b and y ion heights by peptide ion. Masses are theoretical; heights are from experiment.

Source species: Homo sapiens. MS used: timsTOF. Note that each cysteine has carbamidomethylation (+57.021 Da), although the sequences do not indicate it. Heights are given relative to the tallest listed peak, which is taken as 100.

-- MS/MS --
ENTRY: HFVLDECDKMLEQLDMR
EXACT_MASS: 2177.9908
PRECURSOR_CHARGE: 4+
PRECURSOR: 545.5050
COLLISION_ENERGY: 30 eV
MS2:
306.159 (54.4%) [y2]
384.203 (30.4%) [b3]
421.186 (52.8%) [y3]
497.287 (34.4%) [b4]
534.270 (53.6%) [y4]
612.314 (100.0%) [b5]
662.329 (48.0%) [y5]
694.820 (62.4%) [b11^2]
741.357 (27.2%) [b6]
759.342 (52.8%) [b12^2]
1016.414 (27.2%) [b8]

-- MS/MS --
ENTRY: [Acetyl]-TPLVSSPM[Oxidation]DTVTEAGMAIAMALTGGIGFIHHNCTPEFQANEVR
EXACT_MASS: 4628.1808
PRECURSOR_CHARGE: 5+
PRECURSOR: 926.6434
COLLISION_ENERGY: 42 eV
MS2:
274.187 (69.0%) [y2]
517.273 (60.0%) [y4]
545.270 (73.0%) [y9^2]
588.310 (72.0%) [y5]
716.369 (97.0%) [y6]
801.360 (29.0%) [y13^2]
863.437 (28.0%) [y7]
926.431 (13.0%) [y15^2]
986.450 (100.0%) [b9]
992.480 (21.0%) [y8]
1028.476 (59.0%) [y17^2]
1113.529 (43.0%) [y19^2]
1142.040 (88.0%) [y20^2]
1190.580 (18.0%) [y10]

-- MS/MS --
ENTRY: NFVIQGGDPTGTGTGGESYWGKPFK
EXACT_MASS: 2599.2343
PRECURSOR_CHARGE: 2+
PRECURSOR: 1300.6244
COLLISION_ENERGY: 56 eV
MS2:
262.119 (81.8%) [b2]
361.187 (59.7%) [b3]
474.271 (80.5%) [b4]
716.373 (81.8%) [b7]
762.430 (67.5%) [y6]
831.400 (90.9%) [b8]
925.493 (87.0%) [y7]
1029.500 (100.0%) [b10]

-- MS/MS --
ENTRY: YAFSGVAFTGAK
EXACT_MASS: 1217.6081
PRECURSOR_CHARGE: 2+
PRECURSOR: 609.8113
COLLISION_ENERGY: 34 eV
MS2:
235.108 (55.0%) [b2]
275.171 (58.6%) [y3]
376.219 (60.9%) [y4]
469.208 (51.5%) [b4]
523.287 (10.7%) [y5]
594.325 (98.2%) [y6]
693.393 (13.6%) [y7]
750.414 (62.1%) [y8]
837.446 (58.6%) [y9]
944.451 (36.7%) [b9]
984.515 (100.0%) [y10]
1055.552 (43.2%) [y11]
1072.510 (33.1%) [b11]

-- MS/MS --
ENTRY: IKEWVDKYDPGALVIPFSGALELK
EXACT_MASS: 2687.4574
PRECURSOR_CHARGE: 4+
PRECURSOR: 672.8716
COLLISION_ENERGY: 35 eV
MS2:
389.239 (62.8%) [y3]
481.271 (57.0%) [y9^2]
502.324 (55.4%) [y4]
573.361 (27.3%) [y5]
589.298 (57.0%) [b9^2]
630.382 (41.3%) [y6]
701.854 (91.7%) [b12^2]
717.414 (66.1%) [y7]
758.396 (100.0%) [b13^2]
771.404 (51.2%) [b6]
807.930 (76.9%) [b14^2]
864.472 (46.3%) [b15^2]
864.483 (76.9%) [y8]
961.535 (90.1%) [y9]
1173.688 (71.1%) [y11]
1177.589 (49.6%) [b9]
1402.700 (44.6%) [b12]

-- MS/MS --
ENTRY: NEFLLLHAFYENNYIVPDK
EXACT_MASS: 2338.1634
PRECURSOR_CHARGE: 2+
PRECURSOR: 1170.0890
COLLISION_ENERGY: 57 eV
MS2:
359.193 (100.0%) [y3]
391.161 (36.8%) [b3]
458.261 (37.5%) [y4]
617.329 (84.7%) [b5]
730.413 (72.9%) [b6]
734.408 (66.7%) [y6]
867.472 (14.6%) [b7]
938.509 (20.1%) [b8]
1091.537 (25.0%) [y9]
1472.706 (7.6%) [y12]

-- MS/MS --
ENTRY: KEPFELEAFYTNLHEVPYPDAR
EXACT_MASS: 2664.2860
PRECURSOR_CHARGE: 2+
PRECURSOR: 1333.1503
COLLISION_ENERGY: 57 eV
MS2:
361.183 (58.7%) [y3]
458.236 (83.5%) [y4]
631.309 (56.7%) [b5]
718.352 (35.1%) [y6]
744.393 (100.0%) [b6]
873.435 (45.4%) [b7]
946.463 (9.3%) [y8]
1083.522 (93.8%) [y9]
1411.696 (9.3%) [y12]

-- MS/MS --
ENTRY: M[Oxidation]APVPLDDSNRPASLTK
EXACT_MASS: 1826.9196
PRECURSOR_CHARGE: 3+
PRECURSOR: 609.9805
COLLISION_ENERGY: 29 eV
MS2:
248.160 (14.8%) [y2]
316.133 (7.9%) [b3]
415.201 (15.0%) [b4]
448.277 (11.5%) [y4]
487.275 (13.5%) [y9^2]
544.788 (20.6%) [y10^2]
602.302 (15.1%) [y11^2]
606.788 (13.6%) [b11^2]
616.366 (11.7%) [y6]
625.338 (11.7%) [b6]
707.370 (100.0%) [y13^2]
756.904 (11.8%) [y14^2]
805.431 (32.9%) [y15^2]
886.510 (3.0%) [y8]
1088.569 (14.5%) [y10]
1203.596 (11.3%) [y11]

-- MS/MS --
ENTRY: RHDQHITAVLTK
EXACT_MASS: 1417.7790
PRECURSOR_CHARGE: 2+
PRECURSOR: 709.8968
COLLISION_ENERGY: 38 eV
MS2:
294.167 (40.0%) [b2]
409.194 (100.0%) [b3]
460.313 (70.0%) [y4]
745.482 (38.7%) [y7]
787.396 (29.3%) [b6]
882.541 (29.3%) [y8]